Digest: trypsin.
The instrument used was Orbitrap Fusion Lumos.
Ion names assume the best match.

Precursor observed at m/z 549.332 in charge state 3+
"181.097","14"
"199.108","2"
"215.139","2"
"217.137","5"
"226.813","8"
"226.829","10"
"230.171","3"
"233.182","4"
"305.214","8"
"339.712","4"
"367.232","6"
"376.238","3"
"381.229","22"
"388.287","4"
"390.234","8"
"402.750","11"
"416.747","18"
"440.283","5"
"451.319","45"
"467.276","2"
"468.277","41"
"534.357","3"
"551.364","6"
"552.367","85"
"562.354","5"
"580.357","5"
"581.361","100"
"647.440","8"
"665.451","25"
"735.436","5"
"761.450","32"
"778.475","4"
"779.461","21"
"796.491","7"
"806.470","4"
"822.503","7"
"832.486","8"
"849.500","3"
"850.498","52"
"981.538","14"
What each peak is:
y1	451.319
y2	552.367
y3	665.451
y4	796.491
b1	468.277
b2	581.361
b4	779.461
b5	850.498
b6	981.538
y2-18	534.357
y3-18	647.440
y4-18	778.475
y4-17(2+)	390.234
b4-18	761.450
b5-18	832.486
a1	440.283
a5	822.503
PT-18 internal	181.097
PT internal	199.108
LT internal	215.139
intact tag	305.214
Proposed peptide: (tmtpro)-YLPTAMLTK(tmtpro)
Assignment confidence: 99%
Close rivals: nothing close
Mods: a TMTpro tag on the N-terminus and a TMTpro tag on K9
Formula: C64[13C]14H130N12[15N]4O19S
Matched intensity: 79%
Residues whose order the peaks leave open: P3-T4